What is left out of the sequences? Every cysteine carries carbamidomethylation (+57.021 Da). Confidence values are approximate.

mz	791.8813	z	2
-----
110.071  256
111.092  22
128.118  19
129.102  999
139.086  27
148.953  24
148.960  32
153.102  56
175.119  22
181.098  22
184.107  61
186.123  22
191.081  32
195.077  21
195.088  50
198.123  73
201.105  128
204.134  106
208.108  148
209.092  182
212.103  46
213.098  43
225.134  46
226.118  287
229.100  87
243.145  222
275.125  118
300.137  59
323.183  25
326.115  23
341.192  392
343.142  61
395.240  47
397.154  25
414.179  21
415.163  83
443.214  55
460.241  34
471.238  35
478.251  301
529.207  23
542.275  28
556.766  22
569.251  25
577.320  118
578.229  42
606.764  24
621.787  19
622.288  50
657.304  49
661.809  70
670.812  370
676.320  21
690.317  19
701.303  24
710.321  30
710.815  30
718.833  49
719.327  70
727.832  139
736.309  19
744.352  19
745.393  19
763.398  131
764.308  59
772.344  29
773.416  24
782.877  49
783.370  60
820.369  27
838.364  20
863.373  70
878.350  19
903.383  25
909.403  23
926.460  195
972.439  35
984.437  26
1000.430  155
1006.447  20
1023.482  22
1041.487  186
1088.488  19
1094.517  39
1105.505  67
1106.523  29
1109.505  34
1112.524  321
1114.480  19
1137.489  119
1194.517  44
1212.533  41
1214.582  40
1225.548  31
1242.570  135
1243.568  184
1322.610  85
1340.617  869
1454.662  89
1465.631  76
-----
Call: KNPMADYWVHHGK
How sure: 99%
PTMs: none
Monoisotopic mass: 1581.7511 Da
Mass error: -1.9 ppm
Explained intensity: 79%
Cleavages seen: 12 of 12
Marked peaks: imm(H) at 110.07; y1-H2O at 129.10; int(NP-CO) at 184.11; y2-H2O at 186.12; int(HG) at 195.09; int(PM-CO) at 201.11; y2 at 204.13; int(NP) at 212.10; b2-H2O at 225.13; b2-NH3 at 226.12; int(PM) at 229.10; b2 at 243.15; int(HH) at 275.13; int(PMA) at 300.14; y3-H2O at 323.18; y3 at 341.19; int(NPM) at 343.14; int(NPMA) at 414.18; int(PMAD) at 415.16; y4-H2O at 460.24; b4 at 471.24; y4 at 478.25; b5 at 542.28; y9++ at 556.77; y5 at 577.32; int(PMADY) at 578.23; b10++ at 621.79; y10++ at 622.29; b6 at 657.30; y11-H2O++ at 661.81; y11++ at 670.81; b11++ at 690.32; b12-NH3++ at 710.32; b12++ at 718.83; y12-NH3++ at 719.33; y12++ at 727.83; y6 at 763.40; int(PMADYW) at 764.31; precursor-H2O++ at 782.88; precursor-NH3++ at 783.37; b7 at 820.37; y7 at 926.46; b8 at 1006.45; y8-H2O at 1023.48; y8 at 1041.49; b9-NH3 at 1088.49; y9-H2O at 1094.52; b9 at 1105.51; y9 at 1112.52; a10 at 1214.58; b10-NH3 at 1225.55; b10 at 1242.57; y10 at 1243.57; y11-H2O at 1322.61; y11 at 1340.62; y12 at 1454.66

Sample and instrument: The sample was digested using trypsin. Acquired on Orbitrap Exploris 480 with HCD.